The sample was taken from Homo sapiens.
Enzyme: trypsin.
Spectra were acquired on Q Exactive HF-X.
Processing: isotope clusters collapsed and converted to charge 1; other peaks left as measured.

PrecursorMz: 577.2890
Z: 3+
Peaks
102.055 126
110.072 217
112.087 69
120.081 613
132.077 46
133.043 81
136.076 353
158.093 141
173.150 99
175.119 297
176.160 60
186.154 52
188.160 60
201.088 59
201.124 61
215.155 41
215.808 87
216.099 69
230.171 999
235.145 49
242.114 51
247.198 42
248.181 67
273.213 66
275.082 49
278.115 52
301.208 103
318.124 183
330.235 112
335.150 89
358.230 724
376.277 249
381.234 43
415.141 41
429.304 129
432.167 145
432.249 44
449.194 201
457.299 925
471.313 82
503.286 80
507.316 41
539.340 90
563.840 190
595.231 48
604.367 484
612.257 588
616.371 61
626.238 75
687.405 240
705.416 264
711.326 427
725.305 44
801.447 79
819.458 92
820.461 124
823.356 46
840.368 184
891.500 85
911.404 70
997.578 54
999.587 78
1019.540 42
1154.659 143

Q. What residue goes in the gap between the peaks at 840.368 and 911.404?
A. The difference is 71.036, which corresponds to alanine (A), residue mass 71.037.

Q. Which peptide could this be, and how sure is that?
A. (tmt)-QVFTNAEVYNC(cam)R - very strong, 99%

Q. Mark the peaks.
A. 175.119 (y1+), 335.150 (y2+), 449.194 (y3+), 612.257 (y4+), 711.326 (y5+), 840.368 (y6+), 911.404 (y7+), 358.230 (b1+), 457.299 (b2+), 604.367 (b3+), 705.416 (b4+), 819.458 (b5+), 1019.540 (b7+), 158.093 (y1-NH3+), 318.124 (y2-NH3+), 432.167 (y3-NH3+), 595.231 (y4-NH3+), 687.405 (b4-H2O+), 801.447 (b5-H2O+), 330.235 (a1+), 429.304 (a2+), 201.088 (internal-AE), 216.099 (internal-TN), 275.082 (internal-NC(cam)), 278.115 (internal-YN), 102.055 (imm(E)), 112.087 (imm(R-NH3)), 120.081 (imm(F)), 133.043 (imm(C(cam))), 136.076 (imm(Y)), 230.171 (tag ion)

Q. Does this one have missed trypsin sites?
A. None present.

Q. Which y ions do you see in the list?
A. y1, y2, y3, y4, y5, y6 and y7.